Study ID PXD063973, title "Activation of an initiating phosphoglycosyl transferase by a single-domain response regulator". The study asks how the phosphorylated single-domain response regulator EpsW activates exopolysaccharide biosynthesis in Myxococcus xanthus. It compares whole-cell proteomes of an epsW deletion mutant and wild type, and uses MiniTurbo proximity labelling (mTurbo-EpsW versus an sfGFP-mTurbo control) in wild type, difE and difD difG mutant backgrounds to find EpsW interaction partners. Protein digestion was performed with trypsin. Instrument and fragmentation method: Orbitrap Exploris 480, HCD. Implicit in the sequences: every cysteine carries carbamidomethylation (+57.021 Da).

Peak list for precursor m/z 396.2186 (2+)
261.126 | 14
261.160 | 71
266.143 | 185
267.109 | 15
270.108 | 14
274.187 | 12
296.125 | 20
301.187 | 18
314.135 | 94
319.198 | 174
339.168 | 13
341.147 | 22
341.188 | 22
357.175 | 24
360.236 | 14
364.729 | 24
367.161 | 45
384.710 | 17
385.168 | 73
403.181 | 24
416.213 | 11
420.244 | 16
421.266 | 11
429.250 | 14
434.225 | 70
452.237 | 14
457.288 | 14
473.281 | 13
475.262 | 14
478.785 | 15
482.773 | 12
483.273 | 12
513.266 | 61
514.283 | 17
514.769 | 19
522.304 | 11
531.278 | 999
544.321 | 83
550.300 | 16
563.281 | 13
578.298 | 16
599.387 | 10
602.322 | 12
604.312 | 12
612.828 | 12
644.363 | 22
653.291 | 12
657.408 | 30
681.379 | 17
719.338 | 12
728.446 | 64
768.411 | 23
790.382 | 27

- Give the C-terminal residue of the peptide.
  Lysine [K].

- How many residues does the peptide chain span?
  The peptide has 7 residues.

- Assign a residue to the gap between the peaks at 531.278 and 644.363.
  Gap of 113.085 observed, consistent with residue mass 113.084 for leucine or isoleucine (L/I).

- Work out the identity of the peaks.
  y5+ 531.278
y5++ 266.143
y3+ 319.198
int(PDT) 314.135
b2+ 261.160
y4+ 434.225
y5-H2O+ 513.266
y6+ 644.363
int(PDT-H2O) 296.125
y3-H2O+ 301.187
y4-H2O+ 416.213

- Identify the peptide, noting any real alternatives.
  FIPDTAK
How sure: 95%

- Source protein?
  Co-chaperonin GroES (groES, Q1D2S2), residues 26 to 32.

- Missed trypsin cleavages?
  Zero.

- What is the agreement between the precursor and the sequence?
  The mass error is +0.2 ppm, as the calculated m/z is 396.2185.